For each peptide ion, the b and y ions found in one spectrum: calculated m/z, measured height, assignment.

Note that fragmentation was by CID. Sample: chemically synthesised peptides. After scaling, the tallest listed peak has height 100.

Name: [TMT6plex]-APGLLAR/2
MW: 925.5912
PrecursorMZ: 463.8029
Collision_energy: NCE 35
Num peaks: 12
175.119 26 y1
246.156 3 y2
301.207 48 b1
313.703 1 y6++
359.240 2 y3
398.260 1 b2
472.324 2 y4
529.346 3 y5
568.366 51 b4
626.398 100 y6
681.450 48 b5
752.487 39 b6

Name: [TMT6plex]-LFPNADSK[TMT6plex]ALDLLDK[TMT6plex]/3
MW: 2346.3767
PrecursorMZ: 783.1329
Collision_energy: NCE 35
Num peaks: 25
343.254 14 b1
376.276 31 y1
490.323 24 b2
491.303 9 y2
604.387 7 y3
666.390 11 b8++
687.442 4 y8++
701.418 11 b4
717.471 47 y4
730.958 73 y9++
758.450 15 b10++
772.456 2 b5
815.964 100 b11++
823.990 2 y11++
832.498 9 y5
872.506 16 b12++
881.012 2 y12++
887.482 40 b6
929.538 43 y13++
945.582 7 y6
974.514 1 b7
986.561 69 b14++
1003.072 36 y14++
1016.619 6 y7
1630.921 2 b11

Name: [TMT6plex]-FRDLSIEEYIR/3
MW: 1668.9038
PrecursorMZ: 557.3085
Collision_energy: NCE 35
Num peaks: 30
175.119 18 y1
267.173 12 b2++
288.203 6 y2
324.687 73 b3++
377.239 6 b1
381.229 4 b4++
411.721 3 y6++
424.745 15 b5++
451.266 44 y3
455.237 1 y7++
481.287 12 b6++
533.340 2 b2
545.808 67 b7++
580.309 44 y4
610.330 100 b8++
647.344 3 y10++
648.367 6 b3
691.861 94 b9++
709.352 54 y5
748.403 39 b10++
761.451 2 b4
822.436 18 y6
848.483 3 b5
909.468 16 y7
961.567 3 b6
1022.552 24 y8
1090.609 2 b7
1137.579 4 y9
1219.652 7 b8
1382.715 5 b9

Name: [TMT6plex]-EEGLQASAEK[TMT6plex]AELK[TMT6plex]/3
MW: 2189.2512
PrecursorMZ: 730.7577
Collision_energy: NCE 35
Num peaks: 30
359.213 16 b1
376.276 24 y1
488.255 29 b2
489.360 42 y2
523.852 64 y5++
545.277 18 b3
588.374 16 y6++
618.402 20 y3
623.892 18 y7++
658.361 29 b4
667.408 22 y8++
689.440 33 y4
702.927 29 y9++
751.417 47 b10++
766.956 22 y10++
786.419 58 b5
823.498 7 y11++
851.457 69 b12++
852.009 100 y12++
857.457 18 b6
907.999 44 b13++
916.530 64 y13++
944.489 11 b7
1015.526 18 b8
1046.697 9 y5
1144.568 22 b9
1175.740 7 y6
1246.777 4 y7
1333.809 7 y8
1404.846 2 y9

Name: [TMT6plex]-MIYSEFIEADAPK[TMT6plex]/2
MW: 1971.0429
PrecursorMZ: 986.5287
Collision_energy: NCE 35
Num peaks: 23
361.211 16 b1
376.276 45 y1
473.328 65 y2
474.295 38 b2
544.366 100 y3
637.358 19 b3
659.393 13 y4
724.390 13 b4
730.430 21 y5
853.433 40 b5
859.472 26 y6
1000.501 34 b6
1113.585 37 b7
1119.625 19 y8
1242.628 32 b8
1248.667 7 y9
1313.665 14 b9
1335.699 15 y10
1428.692 93 b10
1498.763 15 y11
1499.729 39 b11
1596.782 1 b12
1611.847 7 y12

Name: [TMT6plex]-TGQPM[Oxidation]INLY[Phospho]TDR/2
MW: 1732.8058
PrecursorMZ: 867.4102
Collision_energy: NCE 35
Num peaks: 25
290.146 3 y2
331.218 16 b1
388.239 16 b2
391.194 4 y3
487.721 4 y7++
516.298 100 b3
561.238 1 y8++
609.765 3 y9++
613.351 4 b4
634.223 12 y4
673.794 3 y10++
702.305 12 y11++
747.307 16 y5
760.386 18 b5
861.350 6 y6
873.470 4 b6
974.434 15 y7
987.513 10 b7
1100.597 15 b8
1121.470 7 y8
1218.522 65 y9
1343.627 10 b9
1403.603 13 y11
1444.674 2 b10
1559.701 35 b11

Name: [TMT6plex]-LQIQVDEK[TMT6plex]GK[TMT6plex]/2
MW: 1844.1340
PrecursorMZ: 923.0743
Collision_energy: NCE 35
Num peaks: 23
343.254 44 b1
376.276 11 y1
433.297 28 y2
471.313 100 b2
517.816 3 y5++
567.350 6 y6++
584.397 56 b3
631.379 8 y7++
706.929 18 b8++
712.456 93 b4
735.440 10 b9++
751.951 39 y9++
790.555 89 y3
811.524 54 b5
926.551 87 b6
1034.625 76 y5
1055.593 44 b7
1133.693 54 y6
1261.752 59 y7
1374.836 52 y8
1412.851 20 b8
1469.873 13 b9
1502.894 36 y9

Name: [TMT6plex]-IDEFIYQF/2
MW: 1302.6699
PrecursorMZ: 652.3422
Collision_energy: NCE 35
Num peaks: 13
294.145 11 y2
343.254 3 b1
457.208 21 y3
458.281 8 b2
570.292 74 y4
587.324 7 b3
717.361 2 y5
734.392 9 b4
846.403 5 y6
847.476 100 b5
961.430 2 y7
1010.540 28 b6
1138.598 4 b7

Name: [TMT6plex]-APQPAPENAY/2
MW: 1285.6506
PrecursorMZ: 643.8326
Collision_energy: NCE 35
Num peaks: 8
301.207 7 b1
526.319 52 b3
593.257 75 y5
694.409 100 b5
761.346 48 y7
920.504 5 b7
986.458 11 y9
1034.547 5 b8

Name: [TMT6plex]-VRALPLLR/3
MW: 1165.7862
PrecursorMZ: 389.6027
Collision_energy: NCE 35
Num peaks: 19
175.119 33 y1
243.174 42 b2++
249.674 23 y4++
278.692 14 b3++
288.203 9 y2
306.216 2 y5++
329.239 8 b1
335.234 25 b4++
341.734 2 y6++
401.287 11 y3
419.785 1 y7++
440.303 86 b6++
485.340 1 b2
496.845 91 b7++
498.340 100 y4
611.424 11 y5
669.461 2 b4
682.461 12 y6
879.598 12 b6

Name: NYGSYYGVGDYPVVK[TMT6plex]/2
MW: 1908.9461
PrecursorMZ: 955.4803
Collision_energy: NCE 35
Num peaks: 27
376.276 29 y1
422.167 2 b4
475.344 12 y2
503.792 1 y7++
574.413 6 y3
581.837 2 y9++
585.230 3 b5
663.369 2 y10++
671.465 68 y4
744.900 11 y11++
748.294 5 b6
788.416 9 y12++
805.315 3 b7
816.927 5 y13++
834.529 34 y5
898.459 8 y14++
904.384 16 b8
1006.577 100 y7
1076.432 14 b10
1105.646 13 y8
1162.667 52 y9
1239.495 13 b11
1325.730 24 y10
1336.548 2 b12
1435.616 4 b13
1488.794 5 y11
1534.685 10 b14

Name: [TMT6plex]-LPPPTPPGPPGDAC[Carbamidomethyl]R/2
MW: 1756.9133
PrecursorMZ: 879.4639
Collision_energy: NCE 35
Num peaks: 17
343.254 17 b1
406.187 6 y3
440.307 1 b2
512.237 12 y10++
611.288 3 y12++
659.814 19 y13++
708.340 100 y14++
735.460 4 b5
772.341 2 y7
829.362 3 y8
832.513 1 b6
926.415 2 y9
1023.468 11 y10
1221.568 6 y12
1318.621 4 y13
1352.741 4 b12
1415.674 47 y14

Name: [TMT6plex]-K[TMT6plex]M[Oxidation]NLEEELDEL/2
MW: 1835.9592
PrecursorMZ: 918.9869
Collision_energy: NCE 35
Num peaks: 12
545.820 5 b5++
587.428 4 b1
610.341 8 b6++
674.863 32 b7++
731.405 18 b8++
747.341 3 y6
788.918 100 b9++
853.440 59 b10++
961.591 1 b4
1090.633 4 b5
1219.676 3 b6
1348.718 1 b7